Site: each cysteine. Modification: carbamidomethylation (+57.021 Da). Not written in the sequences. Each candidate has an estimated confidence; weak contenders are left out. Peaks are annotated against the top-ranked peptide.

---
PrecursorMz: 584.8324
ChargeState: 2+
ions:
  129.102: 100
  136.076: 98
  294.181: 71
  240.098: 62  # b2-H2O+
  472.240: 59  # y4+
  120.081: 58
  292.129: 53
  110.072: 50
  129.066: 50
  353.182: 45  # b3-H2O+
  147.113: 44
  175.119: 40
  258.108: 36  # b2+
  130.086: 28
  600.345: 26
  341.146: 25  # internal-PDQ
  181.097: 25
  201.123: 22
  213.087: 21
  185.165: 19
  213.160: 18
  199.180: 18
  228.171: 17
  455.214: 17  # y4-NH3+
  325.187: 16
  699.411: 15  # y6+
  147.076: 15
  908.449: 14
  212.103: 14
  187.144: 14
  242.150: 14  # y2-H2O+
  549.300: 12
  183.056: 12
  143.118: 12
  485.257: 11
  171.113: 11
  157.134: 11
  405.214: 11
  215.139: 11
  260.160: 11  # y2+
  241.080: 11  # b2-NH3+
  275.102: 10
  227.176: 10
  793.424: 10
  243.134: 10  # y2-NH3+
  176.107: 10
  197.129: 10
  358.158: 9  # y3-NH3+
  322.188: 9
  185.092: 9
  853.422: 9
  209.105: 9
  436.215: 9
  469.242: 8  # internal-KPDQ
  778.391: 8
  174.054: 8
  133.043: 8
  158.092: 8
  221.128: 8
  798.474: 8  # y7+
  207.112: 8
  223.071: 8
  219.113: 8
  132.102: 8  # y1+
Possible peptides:
* EQLVVKPDQL (99%)
Modifications: none
Molecular formula: C52H89N13O17
Precursor error: +0.3 ppm
Intensity explained: 24%
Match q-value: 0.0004
Precursor neutral mass: 1167.650 Da
Cleavage: one end was not made by the enzyme

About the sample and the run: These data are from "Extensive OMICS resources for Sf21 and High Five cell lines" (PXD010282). The study covers Spodoptera frugiperda and Trichoplusia ni. The sample: strain: Sf21; material: cells; extract: tryptic peptides, high pH reversed-phase prefractionated; method: MaxQuant Andromeda peak list, HCD FTMS. The enzyme used for digestion was trypsin. Peaks come from MaxQuant's processed lists, in which most multiply charged fragments are given as 1+.